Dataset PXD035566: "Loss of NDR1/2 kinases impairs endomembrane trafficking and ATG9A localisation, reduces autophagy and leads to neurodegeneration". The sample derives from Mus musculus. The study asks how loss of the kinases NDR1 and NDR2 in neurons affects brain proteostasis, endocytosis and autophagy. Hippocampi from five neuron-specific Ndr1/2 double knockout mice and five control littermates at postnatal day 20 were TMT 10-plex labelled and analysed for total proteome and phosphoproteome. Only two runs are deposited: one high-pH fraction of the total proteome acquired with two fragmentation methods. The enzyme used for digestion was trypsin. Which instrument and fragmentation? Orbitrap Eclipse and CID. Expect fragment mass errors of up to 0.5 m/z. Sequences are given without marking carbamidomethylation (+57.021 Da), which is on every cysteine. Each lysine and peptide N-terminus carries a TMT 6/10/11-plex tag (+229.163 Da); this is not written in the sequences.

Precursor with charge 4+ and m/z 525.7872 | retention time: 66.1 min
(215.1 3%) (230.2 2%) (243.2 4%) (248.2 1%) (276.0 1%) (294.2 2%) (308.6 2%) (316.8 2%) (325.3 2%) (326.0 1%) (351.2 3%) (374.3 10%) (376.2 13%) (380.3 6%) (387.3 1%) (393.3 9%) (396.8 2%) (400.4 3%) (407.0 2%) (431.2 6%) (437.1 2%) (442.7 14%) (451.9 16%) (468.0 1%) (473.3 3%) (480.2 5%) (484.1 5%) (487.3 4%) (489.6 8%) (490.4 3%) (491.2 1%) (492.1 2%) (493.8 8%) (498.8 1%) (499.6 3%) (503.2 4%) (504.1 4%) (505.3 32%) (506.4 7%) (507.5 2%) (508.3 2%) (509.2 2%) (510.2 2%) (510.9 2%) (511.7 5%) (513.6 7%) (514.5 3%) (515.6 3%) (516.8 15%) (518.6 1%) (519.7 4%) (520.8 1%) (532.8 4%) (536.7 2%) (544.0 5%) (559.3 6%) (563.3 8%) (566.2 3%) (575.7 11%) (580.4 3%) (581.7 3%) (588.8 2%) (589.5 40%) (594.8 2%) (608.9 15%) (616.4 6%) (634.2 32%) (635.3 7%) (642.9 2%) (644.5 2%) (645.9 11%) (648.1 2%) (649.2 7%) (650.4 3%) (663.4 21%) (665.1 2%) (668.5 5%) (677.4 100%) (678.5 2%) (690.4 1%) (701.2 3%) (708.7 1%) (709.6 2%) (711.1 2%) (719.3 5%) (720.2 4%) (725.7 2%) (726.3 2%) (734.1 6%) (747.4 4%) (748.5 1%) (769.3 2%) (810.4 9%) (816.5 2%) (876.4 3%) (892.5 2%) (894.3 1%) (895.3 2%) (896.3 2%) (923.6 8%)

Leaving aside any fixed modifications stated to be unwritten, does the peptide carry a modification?
No, none.

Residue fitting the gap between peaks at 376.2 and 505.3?
The spacing of 129.1 matches glutamate (E), whose residue mass is 129.0.

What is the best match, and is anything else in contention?
GIYSCIHGVHIEEK, probability 0.99

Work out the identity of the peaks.
374.3 (y4(2+)) | 376.2 (y1) | 393.3 (y8(3+)) | 442.7 (y5(2+)) | 451.9 (b10(3+)) | 487.3 (y2-H2O) | 489.6 (b11(3+)) | 505.3 (y2) | 506.4 (y2 M+1) | 563.3 (b3) | 575.7 (b13(3+)) | 589.5 (y8(2+)) | 608.9 (b9(2+)) | 634.2 (y3) | 635.3 (y3 M+1) | 645.9 (y9(2+)) | 650.4 (b4) | 677.4 (b10(2+)) | 747.4 (y4) | 748.5 (y4 M+1) | 810.4 (b5) | 923.6 (b6)

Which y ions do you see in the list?
y1, y2, y3, y4, y5, y8 and y9.

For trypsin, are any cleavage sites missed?
No missed cleavages.

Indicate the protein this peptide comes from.
Glutamate receptor ionotropic, NMDA 2A (Grin2a, P35436), residues 866 to 879.